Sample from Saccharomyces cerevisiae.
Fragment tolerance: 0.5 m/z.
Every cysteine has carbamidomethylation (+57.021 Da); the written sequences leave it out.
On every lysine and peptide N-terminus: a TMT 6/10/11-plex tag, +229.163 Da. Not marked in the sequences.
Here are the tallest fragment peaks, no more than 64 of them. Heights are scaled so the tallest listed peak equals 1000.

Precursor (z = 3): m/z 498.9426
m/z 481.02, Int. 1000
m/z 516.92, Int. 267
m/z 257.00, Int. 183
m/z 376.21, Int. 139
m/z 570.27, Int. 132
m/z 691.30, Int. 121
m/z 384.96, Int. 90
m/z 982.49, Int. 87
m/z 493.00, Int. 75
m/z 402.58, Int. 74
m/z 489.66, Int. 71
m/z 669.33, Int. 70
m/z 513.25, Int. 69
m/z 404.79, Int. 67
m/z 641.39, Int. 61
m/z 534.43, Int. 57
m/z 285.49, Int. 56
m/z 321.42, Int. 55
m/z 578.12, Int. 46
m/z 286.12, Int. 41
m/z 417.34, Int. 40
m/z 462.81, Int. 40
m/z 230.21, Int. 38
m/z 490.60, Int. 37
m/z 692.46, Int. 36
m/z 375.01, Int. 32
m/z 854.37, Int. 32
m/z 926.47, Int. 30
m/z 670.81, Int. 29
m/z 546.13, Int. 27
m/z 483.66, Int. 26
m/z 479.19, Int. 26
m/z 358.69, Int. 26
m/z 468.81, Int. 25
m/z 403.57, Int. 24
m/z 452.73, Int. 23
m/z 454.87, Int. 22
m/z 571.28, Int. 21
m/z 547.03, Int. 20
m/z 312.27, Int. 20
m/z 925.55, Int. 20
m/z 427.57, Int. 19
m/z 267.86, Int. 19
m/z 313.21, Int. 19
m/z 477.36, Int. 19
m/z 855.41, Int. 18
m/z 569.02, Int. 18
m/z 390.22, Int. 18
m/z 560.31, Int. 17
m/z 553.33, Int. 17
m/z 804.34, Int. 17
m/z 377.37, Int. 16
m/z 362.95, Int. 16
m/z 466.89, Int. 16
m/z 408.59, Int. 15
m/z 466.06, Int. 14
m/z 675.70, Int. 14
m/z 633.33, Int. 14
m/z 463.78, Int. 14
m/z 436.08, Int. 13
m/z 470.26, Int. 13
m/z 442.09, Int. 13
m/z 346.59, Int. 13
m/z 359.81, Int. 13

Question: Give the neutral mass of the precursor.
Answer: M = (m/z − 1.00728) × 3 = 1493.806 Da.

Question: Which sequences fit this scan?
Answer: CSTIYAGHK
Match confidence: almost certain

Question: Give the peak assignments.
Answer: {"y_2++": 257.00, "y_1+": 376.21, "y_1+ M+1": 377.37, "y_5++": 402.58, "y_2+": 513.25, "y_3+": 570.27, "y_3+ M+1": 571.28, "b_3+": 578.12, "y_4+": 641.39, "b_4+": 691.30, "b_4+ M+1": 692.46, "b_5+": 854.37, "b_5+ M+1": 855.41, "b_7+": 982.49}

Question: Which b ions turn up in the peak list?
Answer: b3, b4, b5 and b7.